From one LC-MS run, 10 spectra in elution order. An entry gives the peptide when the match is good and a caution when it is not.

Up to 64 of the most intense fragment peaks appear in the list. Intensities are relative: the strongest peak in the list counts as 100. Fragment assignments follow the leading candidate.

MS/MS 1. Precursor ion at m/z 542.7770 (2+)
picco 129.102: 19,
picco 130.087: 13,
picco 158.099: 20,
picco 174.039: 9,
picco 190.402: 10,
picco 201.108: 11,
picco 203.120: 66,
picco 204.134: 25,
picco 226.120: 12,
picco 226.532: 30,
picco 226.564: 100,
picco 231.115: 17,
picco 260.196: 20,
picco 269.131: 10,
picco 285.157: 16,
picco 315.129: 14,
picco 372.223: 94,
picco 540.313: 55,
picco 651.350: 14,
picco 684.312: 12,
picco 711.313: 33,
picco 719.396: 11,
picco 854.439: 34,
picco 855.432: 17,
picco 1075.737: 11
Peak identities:
- y2 +GK, 204.134
- y4 +PA, 372.223
- y6 +PA, 540.313
- y9 +DAQ, 854.439
- b2 +MV, 231.115
- y1-H2O, 129.102
- y1-NH3, 130.087
- y7-NH3, 651.350
- a2, 203.120
- int(QP), 226.120
- int(DAQ), 315.129
Best candidate: MVDAQPAPAGK, strong, 90%
Monoisotopic mass: 1083.5383 Da; Share of listed intensity explained: 54%; Measured neutral mass: 1083.539 Da; Order not shown by the fragments: M1-V2, D3-Q5, P6-A7, P8-A9, G10-K11

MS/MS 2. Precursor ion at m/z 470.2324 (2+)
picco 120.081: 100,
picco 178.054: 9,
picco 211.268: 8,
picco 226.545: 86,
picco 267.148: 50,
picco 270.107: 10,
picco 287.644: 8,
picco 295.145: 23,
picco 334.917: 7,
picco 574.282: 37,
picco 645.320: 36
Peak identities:
- y6, 574.282
- y6(2+), 287.644
- y7 +A, 645.320
- b2 +FF, 295.145
- a2, 267.148
- int(PGD), 270.107
- imm(F), 120.081
Best candidate: FFAPGDSAK, strong, 90%
Monoisotopic mass: 938.4498 Da; Share of listed intensity explained: 71%; Measured neutral mass: 938.450 Da; Order not shown by the fragments: P4-K9

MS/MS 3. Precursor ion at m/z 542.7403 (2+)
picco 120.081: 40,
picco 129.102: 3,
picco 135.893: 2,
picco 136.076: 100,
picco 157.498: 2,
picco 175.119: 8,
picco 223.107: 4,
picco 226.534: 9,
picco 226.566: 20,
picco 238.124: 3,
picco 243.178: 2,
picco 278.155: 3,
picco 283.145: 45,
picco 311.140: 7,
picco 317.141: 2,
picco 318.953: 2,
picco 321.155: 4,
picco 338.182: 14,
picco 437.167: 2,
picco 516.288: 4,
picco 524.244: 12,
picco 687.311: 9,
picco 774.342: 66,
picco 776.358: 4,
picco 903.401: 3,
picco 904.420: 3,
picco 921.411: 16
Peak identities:
- y1 +R, 175.119
- y2 +Y, 338.182
- y4 +GE, 524.244
- y5 +Y, 687.311
- y6 +S, 774.342
- y7 +F, 921.411
- b2 +YF, 311.140
- y2-NH3, 321.155
- y7-H2O, 903.401
- a2, 283.145
- int(SYGE), 437.167
- imm(F), 120.081
- imm(Y), 136.076
Best candidate: YFSYGEYR, very strong, 99%
Monoisotopic mass: 1083.4662 Da; Share of listed intensity explained: 83%; Measured neutral mass: 1083.466 Da; Order not shown by the fragments: G5-E6

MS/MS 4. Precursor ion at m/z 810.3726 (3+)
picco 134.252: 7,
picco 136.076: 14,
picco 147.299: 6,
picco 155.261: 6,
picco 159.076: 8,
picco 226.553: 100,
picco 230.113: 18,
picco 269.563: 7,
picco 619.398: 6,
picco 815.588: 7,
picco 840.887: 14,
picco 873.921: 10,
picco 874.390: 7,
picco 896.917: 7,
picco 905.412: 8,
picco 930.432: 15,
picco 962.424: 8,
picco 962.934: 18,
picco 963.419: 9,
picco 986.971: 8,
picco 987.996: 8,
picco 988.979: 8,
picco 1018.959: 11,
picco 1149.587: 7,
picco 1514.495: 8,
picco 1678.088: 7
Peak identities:
- y15(2+), 840.887
- y16(2+) +E, 905.412
- y17(2+) +N, 962.424
- y18(2+) +L, 1018.959
- b2 +TG, 159.076
- b3 +A, 230.113
- b19(2+), 988.979
- y17-CH4SO(2+), 930.432
- y18-CH4SO(2+), 986.971
- imm(Y), 136.076
Best candidate: TGAYLNESGC[+57.0215]GNVIASERPM[+15.9949]MR, weak, 45%; alternatively TGAYLNESGC[+57.0215]GNVIASERPMM[+15.9949]R, weak, 45%
These differ only in where the modification sits.
Measured neutral mass: 2428.096 Da

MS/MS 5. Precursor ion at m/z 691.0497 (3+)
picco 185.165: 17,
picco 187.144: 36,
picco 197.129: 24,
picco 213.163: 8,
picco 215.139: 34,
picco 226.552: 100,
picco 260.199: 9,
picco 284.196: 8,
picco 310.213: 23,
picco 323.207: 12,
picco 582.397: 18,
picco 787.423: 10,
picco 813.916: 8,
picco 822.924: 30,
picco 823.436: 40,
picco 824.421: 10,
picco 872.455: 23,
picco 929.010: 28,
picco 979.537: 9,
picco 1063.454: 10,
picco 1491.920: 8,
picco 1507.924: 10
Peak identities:
- y2 +LK, 260.199
- y5 +PPK, 582.397
- y12(2+), 787.423
- y13(2+) +A, 822.924
- y14(2+) +V, 872.455
- y15(2+) +L, 929.010
- y16(2+) +T, 979.537
- b2 +IT, 215.139
- y13-H2O(2+), 813.916
- b2-H2O, 197.129
- b3-H2O, 310.213
- a2, 187.144
- int(LVA), 284.196
- int(PPK), 323.207
Best candidate: ITLVANENYWREPPKLK, strong, 90%
Monoisotopic mass: 2070.1262 Da; Share of listed intensity explained: 57%; Measured neutral mass: 2070.127 Da; Order not shown by the fragments: N6-E12, P13-K15, L16-K17

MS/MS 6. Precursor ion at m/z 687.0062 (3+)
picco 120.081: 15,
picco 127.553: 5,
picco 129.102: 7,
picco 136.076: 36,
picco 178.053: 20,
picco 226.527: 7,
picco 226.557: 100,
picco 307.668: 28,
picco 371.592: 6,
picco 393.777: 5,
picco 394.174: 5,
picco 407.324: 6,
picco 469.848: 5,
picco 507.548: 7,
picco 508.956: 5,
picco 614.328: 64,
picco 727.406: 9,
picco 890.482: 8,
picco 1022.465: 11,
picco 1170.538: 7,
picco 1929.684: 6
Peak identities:
- y5, 614.328
- y5(2+), 307.668
- y6 +I, 727.406
- y7 +Y, 890.482
- b8, 1022.465
- imm(F), 120.081
- imm(Y), 136.076
Best candidate: YTEIKEEEFYIPENVR, strong, 90%
Monoisotopic mass: 2057.9946 Da; Share of listed intensity explained: 47%; Measured neutral mass: 2057.997 Da; Order not shown by the fragments: Y1-E8, P12-R16

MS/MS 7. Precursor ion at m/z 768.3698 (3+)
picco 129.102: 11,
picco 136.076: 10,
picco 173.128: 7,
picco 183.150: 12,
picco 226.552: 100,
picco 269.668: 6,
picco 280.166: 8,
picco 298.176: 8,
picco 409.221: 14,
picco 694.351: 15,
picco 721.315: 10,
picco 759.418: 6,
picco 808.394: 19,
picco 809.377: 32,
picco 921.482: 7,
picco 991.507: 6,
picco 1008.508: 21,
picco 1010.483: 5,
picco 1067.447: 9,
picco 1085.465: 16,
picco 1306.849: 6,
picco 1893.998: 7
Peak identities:
- y3 +YAR, 409.221
- y6 +GLD, 694.351
- y7 +N, 808.394
- y8 +I, 921.482
- y9 +S, 1008.508
- b6, 721.315
- b9 +YNS, 1085.465
- b9-H2O, 1067.447
- int(SPI-H2O), 280.166
- int(SPI), 298.176
- imm(Y), 136.076
Best candidate: KFDENSYNSPISINGLDYAR, strong, 90%
Monoisotopic mass: 2302.0866 Da; Share of listed intensity explained: 40%; Measured neutral mass: 2302.088 Da; Order not shown by the fragments: K1-S6, Y7-S9, P10-I11, G15-D17, Y18-R20

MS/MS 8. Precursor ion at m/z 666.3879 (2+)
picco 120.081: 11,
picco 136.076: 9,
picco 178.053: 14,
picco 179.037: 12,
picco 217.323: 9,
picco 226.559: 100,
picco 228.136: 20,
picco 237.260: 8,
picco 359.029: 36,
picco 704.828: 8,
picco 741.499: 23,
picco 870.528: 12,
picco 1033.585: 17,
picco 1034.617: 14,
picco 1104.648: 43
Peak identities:
- y7, 741.499
- y8 +E, 870.528
- y9 +Y, 1033.585
- y10 +A, 1104.648
- b2 +VQ, 228.136
- imm(Y), 136.076
Best candidate: VQAYEGIVIAIR, strong, 90%
Monoisotopic mass: 1330.7609 Da; Share of listed intensity explained: 37%; Measured neutral mass: 1330.761 Da; Order not shown by the fragments: V1-Q2, G6-R12

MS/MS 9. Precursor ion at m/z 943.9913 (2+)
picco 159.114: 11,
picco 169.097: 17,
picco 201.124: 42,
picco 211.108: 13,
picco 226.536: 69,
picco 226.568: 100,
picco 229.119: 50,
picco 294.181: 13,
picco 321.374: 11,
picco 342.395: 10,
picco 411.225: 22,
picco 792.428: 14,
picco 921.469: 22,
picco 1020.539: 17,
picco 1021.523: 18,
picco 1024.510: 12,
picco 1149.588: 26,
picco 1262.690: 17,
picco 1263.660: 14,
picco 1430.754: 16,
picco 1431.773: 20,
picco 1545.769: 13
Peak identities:
- y2 +FK, 294.181
- y7, 792.428
- y8 +E, 921.469
- y9 +V, 1020.539
- y10 +E, 1149.588
- y13 +PAI, 1430.754
- y14 +D, 1545.769
- b2 +EV, 229.119
- b2-H2O, 211.108
- a2, 201.124
- int(PA), 169.097
- int(PAIE), 411.225
Best candidate: EVIDPAIEVEGDNVIFK, very strong, 99%
Monoisotopic mass: 1885.9673 Da; Share of listed intensity explained: 49%; Measured neutral mass: 1885.968 Da; Order not shown by the fragments: E1-V2, P5-I7, G11-I15, F16-K17

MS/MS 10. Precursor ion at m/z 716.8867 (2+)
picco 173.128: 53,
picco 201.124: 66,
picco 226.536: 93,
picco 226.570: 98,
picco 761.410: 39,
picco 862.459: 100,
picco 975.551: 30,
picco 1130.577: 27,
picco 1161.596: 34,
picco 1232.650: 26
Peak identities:
- y7, 761.410
- y8 +T, 862.459
- y9 +I, 975.551
- y11 +DA, 1161.596
- y12 +A, 1232.650
- b2 +SL, 201.124
- a2, 173.128
Best candidate: SLADAITSVSEAIR, strong, 90%
Monoisotopic mass: 1431.7569 Da; Share of listed intensity explained: 62%; Measured neutral mass: 1431.759 Da; Order not shown by the fragments: S1-L2, D4-A5, S8-R14

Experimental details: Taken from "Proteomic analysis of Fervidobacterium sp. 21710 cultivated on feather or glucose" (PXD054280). Sample conditions: organism: Fervidobacterium sp; strain: DSM 21710; genome: CP126500. The proteins were cleaved with trypsin. MS used: Orbitrap Exploris 480.